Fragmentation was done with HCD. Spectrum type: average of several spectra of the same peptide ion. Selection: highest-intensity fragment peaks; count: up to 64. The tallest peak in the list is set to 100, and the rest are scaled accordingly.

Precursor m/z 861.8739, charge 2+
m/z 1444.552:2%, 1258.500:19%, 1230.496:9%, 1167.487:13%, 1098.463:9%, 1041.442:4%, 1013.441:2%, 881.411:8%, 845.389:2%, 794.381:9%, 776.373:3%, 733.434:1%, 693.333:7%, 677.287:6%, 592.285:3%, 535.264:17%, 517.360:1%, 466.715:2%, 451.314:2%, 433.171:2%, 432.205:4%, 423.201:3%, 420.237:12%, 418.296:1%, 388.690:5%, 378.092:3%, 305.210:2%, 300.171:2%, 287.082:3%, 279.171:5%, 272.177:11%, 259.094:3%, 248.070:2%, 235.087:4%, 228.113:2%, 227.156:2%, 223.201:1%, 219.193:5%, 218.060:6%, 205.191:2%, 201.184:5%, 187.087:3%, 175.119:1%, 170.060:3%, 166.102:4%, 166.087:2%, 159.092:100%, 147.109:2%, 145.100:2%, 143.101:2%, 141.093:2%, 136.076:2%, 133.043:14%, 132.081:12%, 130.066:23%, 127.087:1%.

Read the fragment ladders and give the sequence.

Precursor neutral mass is 1721.733 Da (m/z 861.8739, charge state 2+).

b-ion ladder, read starting at the N-terminus, from a single proton (1.007):
b1 420.237: +419.230 = D with the terminal +304.21
b2 535.264: +115.027 = D
b3 592.285: +57.021 = G
b4 693.333: +101.048 = T
b5 794.381: +101.048 = T
b6 881.411: +87.030 = S
b? 1041.442: +160.031 = tentatively C + G, order unknown
b? 1098.463: +57.021 = G
b? 1258.500: +160.037 = tentatively C + G, order unknown
The last b ion falls 446.23 short of MH+ minus water, which corresponds to a stretch that the mass alone does not identify

Combined: (itraq8)-DDGTTS(160.031 Da)G(160.037 Da)(446.23 Da). These steps give only the mass of each gap.

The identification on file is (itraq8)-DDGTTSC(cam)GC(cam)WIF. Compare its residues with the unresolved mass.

The gap of 160.031 is C(cam), calculated 160.031.
The gap of 160.037 is C(cam), calculated 160.031.
The gap of 446.23 is WIF, calculated 446.232.
Its calculated mass is 1721.733 Da, and the precursor gives 1721.733.

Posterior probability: 0.99
Peaks accounted for:
imm. C(cam) 133.043
imm. W 159.092
y1 166.087
internal-C(cam)G 218.060
internal-SC(cam) 248.070
internal-WI-CO 272.177
y2 279.171
internal-WI 300.171
intact tag 305.210
internal-C(cam)GC(cam) 378.092
b1 420.237
b2 535.264
b3 592.285
b4 693.333
b5-H2O 776.373
b5 794.381
b6 881.411
a7 1013.441
b7 1041.442
b8 1098.463
a9 1230.496
b9 1258.500